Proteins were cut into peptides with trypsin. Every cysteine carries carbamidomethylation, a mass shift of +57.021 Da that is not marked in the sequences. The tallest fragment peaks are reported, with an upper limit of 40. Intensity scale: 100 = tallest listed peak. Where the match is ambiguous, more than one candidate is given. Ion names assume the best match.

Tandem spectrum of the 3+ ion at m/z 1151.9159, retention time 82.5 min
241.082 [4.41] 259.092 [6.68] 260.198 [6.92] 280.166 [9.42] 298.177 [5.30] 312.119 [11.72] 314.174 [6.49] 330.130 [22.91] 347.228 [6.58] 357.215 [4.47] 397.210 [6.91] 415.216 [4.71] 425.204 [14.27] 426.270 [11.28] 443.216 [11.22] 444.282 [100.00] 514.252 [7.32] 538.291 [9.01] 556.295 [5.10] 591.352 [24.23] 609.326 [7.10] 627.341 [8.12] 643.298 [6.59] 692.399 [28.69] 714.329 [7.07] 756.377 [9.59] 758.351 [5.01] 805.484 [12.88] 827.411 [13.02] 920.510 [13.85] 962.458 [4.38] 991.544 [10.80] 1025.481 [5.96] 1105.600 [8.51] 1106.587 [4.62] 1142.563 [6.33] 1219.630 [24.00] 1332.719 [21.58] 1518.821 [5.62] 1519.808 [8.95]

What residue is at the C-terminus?
Lysine (K).

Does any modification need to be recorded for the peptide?
Negative.

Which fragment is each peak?
y2 +IK: 260.20
y3 +S: 347.23
y4 +P: 444.28
y5 +F: 591.35
y6 +T: 692.40
y7 +I: 805.48
y8 +D: 920.51
y9 +A: 991.54
y10 +N: 1105.60
y11 +N: 1219.63
y12 +L: 1332.72
y14 +SV: 1518.82
b2 +EE: 259.09
b3 +A: 330.13
b4 +L: 443.22
b5 +L: 556.30
b6 +A: 627.34
b7 +E: 756.38
b8 +A: 827.41
b11 +SEV: 1142.56
y4-H2O: 426.27
b2-H2O: 241.08
b3-H2O: 312.12
b4-H2O: 425.20
b5-H2O: 538.29
b6-H2O: 609.33
b10-H2O: 1025.48
a4: 415.22
int(PSI-H2O): 280.17
int(PSI): 298.18
int(EAL): 314.17
int(VLGS): 357.22

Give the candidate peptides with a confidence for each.
- EEALLAEASEVLGSSSNTFSVLNNADITFPSIK (confidence 99%)

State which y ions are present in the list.
y2, y3, y4, y5, y6, y7, y8, y9, y10, y11, y12 and y14.

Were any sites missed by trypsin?
No, none.

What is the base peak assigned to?
Ion: y4. m/z: 444.282. Corresponds to the last 4 residues (PSIK), charge 1+.